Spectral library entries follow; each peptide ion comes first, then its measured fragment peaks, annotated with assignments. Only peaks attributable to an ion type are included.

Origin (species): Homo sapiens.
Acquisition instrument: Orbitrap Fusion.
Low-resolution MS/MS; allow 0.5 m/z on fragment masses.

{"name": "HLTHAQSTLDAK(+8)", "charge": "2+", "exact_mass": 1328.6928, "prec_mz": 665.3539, "masses": [137.1,155.1,208.2,223.2,226.1,251.1,341.2,344.7,352.2,388.1,454.2,489.4,540.4,552.9,560.2,596.7,656.5,688.3,753.3,754.3,770.3,841.4,842.4,858.3,960.4,978.5,979.4,1061.6,1062.5,1079.5,1080.5,1087.5,1104.5,1105.5,1192.6,1193.6], "heights": [45,28,9,78,57,100,18,12,15,7,9,10,11,27,10,11,21,14,18,7,13,32,15,8,7,25,13,7,8,58,32,8,22,16,11,10], "ann": ["y1-H2O","y1","y2-H2O","a2","y2","b2","y3","b6(2+)","b3","b7(2+)","y4","b4","y10(2+)","b10(2+)","b5","y11(2+)","parent-H2O(2+)","b6","y7-NH3","y7-NH3 iso1","y7","y8","y8 iso1","b8-H2O","y9-H2O","y9","y9 iso1","y10-H2O","y10-NH3","y10","y10 iso1","b10-NH3","b10","b10 iso1","y11","y11 iso1"]}
Certainty: confident

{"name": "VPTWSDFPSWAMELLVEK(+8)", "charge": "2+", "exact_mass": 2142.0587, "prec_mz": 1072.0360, "masses": [159.1,169.1,197.1,266.2,280.1,284.2,298.2,383.2,456.2,496.3,609.4,686.3,687.3,738.4,805.3,815.4,816.3,833.4,869.5,940.5,1022.7,1126.6,1213.6,1274.6,1275.6,1310.6,1311.6,1405.7,1457.6,1458.7,1659.7], "heights": [43,35,31,31,15,27,35,33,26,23,29,34,16,18,19,34,17,21,17,26,21,17,17,21,16,100,97,31,31,21,21], "ann": ["imm. W","a2","b2","y2-H2O","b3-H2O","y2","b3","y3","a4","y4","y5","b6","b6 iso1","y6","a7","b7-H2O","b7-H2O iso1","b7","y7","y8","y17(2+)","y9","y10","b11","b11 iso1","y11","y11 iso1","b12","y12","y12 iso1","y14"]}
Certainty: confident

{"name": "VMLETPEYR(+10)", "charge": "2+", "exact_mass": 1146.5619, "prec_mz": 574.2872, "masses": [136.0,185.1,203.2,213.2,231.1,344.2,348.1,675.3,676.4,786.3,804.4,805.3,917.4,918.4,1048.4], "heights": [49,47,99,15,43,15,35,67,20,13,69,30,100,59,12], "ann": ["imm. Y","y1","a2","b2-H2O","b2","b3","y2","y5","y5 iso1","y6-H2O","y6","y6 iso1","y7","y7 iso1","y8"]}
Certainty: confident

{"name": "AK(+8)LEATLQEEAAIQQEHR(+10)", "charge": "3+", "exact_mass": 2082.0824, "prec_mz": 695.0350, "masses": [185.1,208.2,303.2,321.3,322.2,432.4,450.3,451.3,521.3,561.4,579.3,580.3,604.4,622.4,690.3,707.4,708.3,735.4,820.4,821.4,863.5,864.5,891.4,892.4,938.6,962.5,963.5,992.5,1091.5,1092.5,1121.5,1220.6,1221.6,1263.6,1331.6,1348.6,1349.6], "heights": [45,40,21,20,46,15,18,20,11,14,43,12,12,12,24,100,34,17,69,32,19,12,67,37,11,66,36,16,38,27,16,44,39,14,13,20,17], "ann": ["y1","b2","b3-H2O","b3","y2","b8(2+) or b4-H2O","b4","y3","b5","b10(2+) or y4-H2O","y4","y4 iso1","b6-H2O","b6","y5-NH3","y5","y5 iso1","b7","y6","y6 iso1","b8","b8 iso1","y7","y7 iso1","y16(2+)","y8","y8 iso1","b9","y9","y9 iso1","b10","y10","y10 iso1","b12","y11-NH3","y11","y11 iso1"]}
Certainty: confident